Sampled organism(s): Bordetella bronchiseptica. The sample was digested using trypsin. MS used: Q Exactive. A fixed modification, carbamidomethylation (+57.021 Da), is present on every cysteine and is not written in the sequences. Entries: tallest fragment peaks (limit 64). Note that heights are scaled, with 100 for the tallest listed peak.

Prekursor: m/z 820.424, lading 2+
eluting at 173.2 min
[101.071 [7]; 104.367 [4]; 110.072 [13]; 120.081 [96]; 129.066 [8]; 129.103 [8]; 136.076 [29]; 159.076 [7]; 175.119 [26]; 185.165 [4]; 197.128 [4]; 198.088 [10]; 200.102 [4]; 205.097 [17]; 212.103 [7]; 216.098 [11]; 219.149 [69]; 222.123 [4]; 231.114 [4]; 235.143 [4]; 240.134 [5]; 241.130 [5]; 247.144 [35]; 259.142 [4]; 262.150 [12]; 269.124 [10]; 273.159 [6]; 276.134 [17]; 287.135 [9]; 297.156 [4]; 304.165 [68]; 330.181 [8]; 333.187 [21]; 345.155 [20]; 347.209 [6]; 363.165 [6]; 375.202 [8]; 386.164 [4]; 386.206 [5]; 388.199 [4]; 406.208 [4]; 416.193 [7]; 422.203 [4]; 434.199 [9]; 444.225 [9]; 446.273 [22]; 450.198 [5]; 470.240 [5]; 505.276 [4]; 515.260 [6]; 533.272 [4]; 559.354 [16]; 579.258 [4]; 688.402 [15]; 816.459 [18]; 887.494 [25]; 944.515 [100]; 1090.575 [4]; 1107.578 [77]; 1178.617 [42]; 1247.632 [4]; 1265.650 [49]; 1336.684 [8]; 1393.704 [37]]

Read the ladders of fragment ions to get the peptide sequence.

The 2+ precursor at m/z 820.424 corresponds to a neutral mass of 1638.833 Da.

y-ion series, C-terminus onward, starting at 19.018 (water plus a proton):
y1 175.119: +156.101 = R
y2 262.150: +87.031 = S
y3 333.187: +71.037 = A
y4 446.273: +113.086 = L/I
y5 559.354: +113.081 = L/I
y6 688.402: +129.048 = E
y7 816.459: +128.057 = Q
y8 887.494: +71.035 = A
y9 944.515: +57.021 = G
y10 1107.578: +163.063 = Y
y11 1178.617: +71.039 = A
y12 1265.650: +87.033 = S
y13 1336.684: +71.034 = A
y14 1393.704: +57.020 = G
The whole peptide (MH+) lies 246.14 above the last y ion, matching a gap, perhaps F + V

b series from the N-terminal end, starting value H+ (1.007):
b2 247.144: +246.137 = a gap, perhaps F + V
b3 304.165: +57.021 = G
b4 375.202: +71.037 = A
b6 533.272: +158.070 = a gap, perhaps A + S, or G + T

Reading, N- to C-terminus: [246.137 Da]GASAYGAQELLASR (unresolved stretches are given as masses). Each L may be isoleucine.

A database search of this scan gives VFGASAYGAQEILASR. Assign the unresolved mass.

VF accounts for the 246.137 gap (calc. 246.137).
Calculated mass 1638.837 Da; observed 1638.833 Da.

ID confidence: confident, 99%
Labelled peaks: y9 (944.52); imm F (120.08); y10 (1107.58); a2 (219.15); b3 (304.17); y12 (1265.65); y11 (1178.62); y14 (1393.70); b2 (247.14); imm Y (136.08); y1 (175.12); y8 (887.49); y4 (446.27); y3 (333.19); y7 (816.46); int FG (205.10); int FGA (276.13); y5 (559.35); y6 (688.40); y2 (262.15); int GAS (216.10); int GAS-H2O (198.09); int GASA (287.14); b5-H2O (444.23); int GA (129.07); y13 (1336.68); b4 (375.20); imm Q (101.07); int AS (159.08); b6-H2O (515.26); a4 (347.21); int FGAS (363.17); int GAQE (386.16); b6 (533.27); y12-H2O (1247.63); a6 (505.28); int AQ (200.10)